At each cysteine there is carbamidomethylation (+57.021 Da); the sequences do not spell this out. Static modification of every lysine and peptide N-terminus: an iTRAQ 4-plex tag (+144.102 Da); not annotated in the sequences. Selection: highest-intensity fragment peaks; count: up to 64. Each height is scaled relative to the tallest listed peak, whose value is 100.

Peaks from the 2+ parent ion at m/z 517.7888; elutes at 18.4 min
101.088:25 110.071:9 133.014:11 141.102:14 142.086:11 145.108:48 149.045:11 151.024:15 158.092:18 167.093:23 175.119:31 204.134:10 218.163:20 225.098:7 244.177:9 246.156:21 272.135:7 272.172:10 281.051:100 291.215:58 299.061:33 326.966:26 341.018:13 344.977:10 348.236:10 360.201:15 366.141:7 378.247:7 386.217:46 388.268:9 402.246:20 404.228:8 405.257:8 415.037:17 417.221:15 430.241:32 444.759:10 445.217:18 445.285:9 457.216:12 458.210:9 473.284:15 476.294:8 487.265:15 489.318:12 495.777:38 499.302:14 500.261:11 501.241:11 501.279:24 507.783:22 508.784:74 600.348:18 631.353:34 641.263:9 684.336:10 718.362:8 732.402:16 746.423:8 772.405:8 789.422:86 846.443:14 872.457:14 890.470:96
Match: TGTLTQNR [firm, 99%]
Formula: C39[13C]3H75N14[15N]O15
Monoisotopic mass: 1033.5638 Da
Bonds covered: 6 of 7
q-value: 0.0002
Observed mass: 1033.563 Da
Peaks accounted for:
101.088 25 ?
110.071 9 ?
133.014 11 ?
141.102 14 ?
142.086 11 ?
145.108 48 intact tag
149.045 11 ?
151.024 15 ?
158.092 18 y1-NH3
167.093 23 ?
175.119 31 y1
204.134 10 ?
218.163 20 a1
225.098 7 ?
244.177 9 ?
246.156 21 b1
272.135 7 y2-NH3
272.172 10 ?
281.051 100 ?
291.215 58 ?
299.061 33 ?
326.966 26 ?
341.018 13 ?
344.977 10 ?
348.236 10 ?
360.201 15 ?
366.141 7 ?
378.247 7 ?
386.217 46 b3-H2O
388.268 9 ?
402.246 20 ?
404.228 8 b3
405.257 8 ?
415.037 17 ?
417.221 15 y3
430.241 32 ?
444.759 10 ?
445.217 18 ?
445.285 9 ?
457.216 12 ?
458.210 9 ?
473.284 15 ?
476.294 8 ?
487.265 15 ?
489.318 12 ?
495.777 38 ?
499.302 14 b4-H2O
500.261 11 y4-H2O
501.241 11 y4-NH3
501.279 24 ?
507.783 22 ?
508.784 74 precursor-H2O++
600.348 18 b5-H2O
631.353 34 y5
641.263 9 ?
684.336 10 ?
718.362 8 ?
732.402 16 y6
746.423 8 b6
772.405 8 ?
789.422 86 y7
846.443 14 ?
872.457 14 ?
890.470 96 ?

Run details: The specimen is from Homo sapiens. The sample: material: brain vessel tissue; groups in itraq mix: control and three intracranial aneurysm subgroups (pooled). Digested with trypsin. Instrument: LTQ Orbitrap, HCD.